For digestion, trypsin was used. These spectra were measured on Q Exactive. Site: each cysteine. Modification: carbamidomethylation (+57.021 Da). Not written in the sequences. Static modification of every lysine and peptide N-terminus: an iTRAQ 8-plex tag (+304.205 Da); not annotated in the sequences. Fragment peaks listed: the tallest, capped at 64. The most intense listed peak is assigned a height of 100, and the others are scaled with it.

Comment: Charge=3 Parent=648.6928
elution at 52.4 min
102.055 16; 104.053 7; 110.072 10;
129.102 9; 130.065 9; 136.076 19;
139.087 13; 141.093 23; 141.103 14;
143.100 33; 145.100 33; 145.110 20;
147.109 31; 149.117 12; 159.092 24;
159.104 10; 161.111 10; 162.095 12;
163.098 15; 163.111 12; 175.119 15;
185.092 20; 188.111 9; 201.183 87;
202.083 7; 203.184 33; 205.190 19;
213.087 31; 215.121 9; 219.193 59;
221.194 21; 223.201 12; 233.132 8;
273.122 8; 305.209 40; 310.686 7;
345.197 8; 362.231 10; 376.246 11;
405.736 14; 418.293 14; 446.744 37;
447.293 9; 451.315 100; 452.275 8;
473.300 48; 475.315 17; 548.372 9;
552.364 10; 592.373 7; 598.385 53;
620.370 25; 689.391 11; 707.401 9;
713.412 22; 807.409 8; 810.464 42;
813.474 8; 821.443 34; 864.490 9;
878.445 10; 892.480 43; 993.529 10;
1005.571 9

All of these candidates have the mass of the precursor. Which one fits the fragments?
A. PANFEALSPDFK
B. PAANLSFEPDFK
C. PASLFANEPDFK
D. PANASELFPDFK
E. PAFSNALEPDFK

E, peptide PAFSNALEPDFK.

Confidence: 99%
Ion assignments: 102.055 is imm E | 305.209 is whole tag | 405.736 is y4^2 | 451.315 is y1 | 473.300 is b2 | 592.373 is a3 | 598.385 is y2 | 620.370 is b3 | 689.391 is b4-18 | 707.401 is b4 | 713.412 is y3 | 810.464 is y4 | 821.443 is b5 | 864.490 is a6 | 892.480 is b6 | 1005.571 is b7